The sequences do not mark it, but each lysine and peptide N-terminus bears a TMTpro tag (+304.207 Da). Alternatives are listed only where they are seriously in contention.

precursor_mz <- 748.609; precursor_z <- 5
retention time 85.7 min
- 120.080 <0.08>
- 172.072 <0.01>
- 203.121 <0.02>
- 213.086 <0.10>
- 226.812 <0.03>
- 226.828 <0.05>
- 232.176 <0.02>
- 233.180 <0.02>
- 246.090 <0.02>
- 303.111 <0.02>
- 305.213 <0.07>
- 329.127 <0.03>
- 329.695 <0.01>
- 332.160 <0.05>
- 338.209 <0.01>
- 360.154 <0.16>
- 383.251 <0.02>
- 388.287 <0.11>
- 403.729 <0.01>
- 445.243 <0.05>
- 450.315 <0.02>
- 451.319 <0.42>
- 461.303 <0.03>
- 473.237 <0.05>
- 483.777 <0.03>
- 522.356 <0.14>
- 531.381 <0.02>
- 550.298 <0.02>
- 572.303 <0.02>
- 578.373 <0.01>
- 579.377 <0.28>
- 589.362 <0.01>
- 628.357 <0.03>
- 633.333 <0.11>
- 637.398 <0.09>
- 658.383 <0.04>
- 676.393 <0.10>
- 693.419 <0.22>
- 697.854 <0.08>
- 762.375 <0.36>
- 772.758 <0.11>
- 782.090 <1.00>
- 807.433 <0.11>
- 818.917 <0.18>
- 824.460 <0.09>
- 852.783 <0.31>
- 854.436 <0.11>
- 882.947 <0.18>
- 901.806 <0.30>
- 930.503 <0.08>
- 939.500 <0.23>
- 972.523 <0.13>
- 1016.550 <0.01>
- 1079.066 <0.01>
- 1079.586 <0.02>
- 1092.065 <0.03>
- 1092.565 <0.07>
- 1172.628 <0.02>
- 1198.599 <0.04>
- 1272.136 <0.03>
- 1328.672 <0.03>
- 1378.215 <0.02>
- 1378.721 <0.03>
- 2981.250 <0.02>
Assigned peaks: b(15)+++ 782.090; y(1) 451.319; b(10)++ 762.375; b(17)+++ 852.783; b(18)+++ 901.806; y(3) 579.377; b(19)+++ 939.500; y(4) 693.419; b(13)++ 882.947; b(11)++ 818.917; internal PDF 360.154; y(2) 522.356; b(20)+++ 972.523; y(5)-NH3 807.433; b(8)++ 633.333; b(12)++ 854.436; y(4)-NH3 676.393; internal PD 213.086; y(5) 824.460; internal GFK 637.398; b(9)++ 697.854; imm(F) 120.080; cleaved tag 305.213; internal PDFI 473.237; y(10)-NH3 1378.721; b(5)++ 483.777; internal PDFIV 572.303; internal MN 246.090; b(2) 550.298; b(15)++ 1172.628; internal MNG 303.111; internal NG 172.072
Candidates:
- NMFIRPSDEELAGFKPDFIVMNGAK - very strong
Modified residues: only the fixed ones | Elemental formula: C151[13C]21H271N35[15N]6O46S2 | Calculated monoisotopic mass: 3738.0095 Da | Backbone bonds with an ion: 17 of 24

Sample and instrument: Proteins were digested with trypsin. The spectra were recorded on Orbitrap Fusion Lumos.